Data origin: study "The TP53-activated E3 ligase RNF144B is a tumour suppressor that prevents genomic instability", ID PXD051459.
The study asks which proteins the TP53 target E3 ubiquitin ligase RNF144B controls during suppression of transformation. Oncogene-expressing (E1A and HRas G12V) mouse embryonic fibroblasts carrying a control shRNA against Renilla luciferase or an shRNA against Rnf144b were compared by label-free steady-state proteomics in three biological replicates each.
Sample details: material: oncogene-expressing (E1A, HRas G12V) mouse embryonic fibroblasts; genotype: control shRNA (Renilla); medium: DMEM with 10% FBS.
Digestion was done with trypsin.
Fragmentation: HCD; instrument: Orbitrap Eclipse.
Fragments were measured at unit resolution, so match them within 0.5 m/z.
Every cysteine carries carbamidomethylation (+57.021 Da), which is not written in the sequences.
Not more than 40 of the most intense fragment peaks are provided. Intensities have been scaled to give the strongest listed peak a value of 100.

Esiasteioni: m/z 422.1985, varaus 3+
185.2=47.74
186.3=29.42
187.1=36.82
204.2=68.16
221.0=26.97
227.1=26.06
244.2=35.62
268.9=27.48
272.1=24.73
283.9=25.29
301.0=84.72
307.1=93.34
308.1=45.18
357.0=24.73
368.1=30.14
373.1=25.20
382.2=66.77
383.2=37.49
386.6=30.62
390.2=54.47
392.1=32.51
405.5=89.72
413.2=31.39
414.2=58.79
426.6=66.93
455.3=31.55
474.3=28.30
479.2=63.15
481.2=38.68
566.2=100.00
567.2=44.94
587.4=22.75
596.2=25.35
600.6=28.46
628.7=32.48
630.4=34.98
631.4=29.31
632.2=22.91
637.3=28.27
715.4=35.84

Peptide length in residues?
The peptide has 11 residues.

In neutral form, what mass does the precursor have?
1263.574 Da; that is (m/z − 1.00728) times 3.

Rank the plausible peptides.
LMHVFASGDCK, 0.99

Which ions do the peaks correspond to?
227.1 b2-H2O
283.9 y5 2+
307.1 y2
382.2 b3
479.2 y4
481.2 b4
566.2 y5
567.2 y5 13C
637.3 y6

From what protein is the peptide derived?
Gem-associated protein 6 (Gemin6, Q9CX53), residues 81 to 91.

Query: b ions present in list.
b3 and b4.

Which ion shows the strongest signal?
The peak at m/z 566.2 belongs to y5, i.e. the last 5 residues (SGDCK), charge 1+.

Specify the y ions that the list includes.
y2, y4, y5 and y6.